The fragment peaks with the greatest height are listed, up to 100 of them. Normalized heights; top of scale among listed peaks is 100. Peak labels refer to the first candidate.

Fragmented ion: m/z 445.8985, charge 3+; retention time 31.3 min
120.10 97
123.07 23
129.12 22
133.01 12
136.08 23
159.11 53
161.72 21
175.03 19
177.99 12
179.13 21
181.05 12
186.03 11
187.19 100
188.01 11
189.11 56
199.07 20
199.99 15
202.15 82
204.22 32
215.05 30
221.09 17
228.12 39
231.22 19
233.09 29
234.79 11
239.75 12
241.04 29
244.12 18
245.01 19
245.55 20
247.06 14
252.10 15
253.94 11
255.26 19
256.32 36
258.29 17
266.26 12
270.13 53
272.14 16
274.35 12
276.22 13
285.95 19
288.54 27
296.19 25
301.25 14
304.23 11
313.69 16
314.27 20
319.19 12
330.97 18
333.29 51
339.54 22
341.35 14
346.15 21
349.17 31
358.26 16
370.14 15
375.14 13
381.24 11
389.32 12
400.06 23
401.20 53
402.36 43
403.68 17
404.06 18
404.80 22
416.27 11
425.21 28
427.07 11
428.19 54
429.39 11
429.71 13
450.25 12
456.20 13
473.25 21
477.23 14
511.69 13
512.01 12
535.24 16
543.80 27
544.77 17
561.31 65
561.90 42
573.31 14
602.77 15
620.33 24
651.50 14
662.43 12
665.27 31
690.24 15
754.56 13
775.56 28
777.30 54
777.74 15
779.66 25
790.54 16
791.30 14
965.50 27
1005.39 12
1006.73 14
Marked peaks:
175.03 y1
473.25 y4
620.33 y5
404.06 y6++
511.69 y8++
561.31 y9++
215.05 b2
401.20 b4
1005.39 b9
296.19 b3-H2O
187.19 a2
314.27 b3 or y2-NH3
120.10 immonium F
159.11 immonium W
Best match: DVVSEWFAARR [confident]
PTMs: none
Theoretical neutral mass: 1334.6731 Da
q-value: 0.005
From protein: Ocp3 (OCP3, B0F9V8)
Stretches of unproven order: D1-V2

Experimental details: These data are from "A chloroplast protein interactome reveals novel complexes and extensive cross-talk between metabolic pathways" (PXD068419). Species: Chlamydomonas reinhardtii. Conditions of this sample: material: cells; genotype: expressing Venus-3xFLAG-tagged chloroplast protein; treatment: anti-FLAG affinity purification; medium: TP medium, air bubbling, 150 umol photons m-2 s-1 light; extract: FLAG pull-down eluate, in-gel tryptic digest. Digested with trypsin. MS instrument: Orbitrap Fusion Lumos. MS2 resolution: low (0.5 m/z tolerance).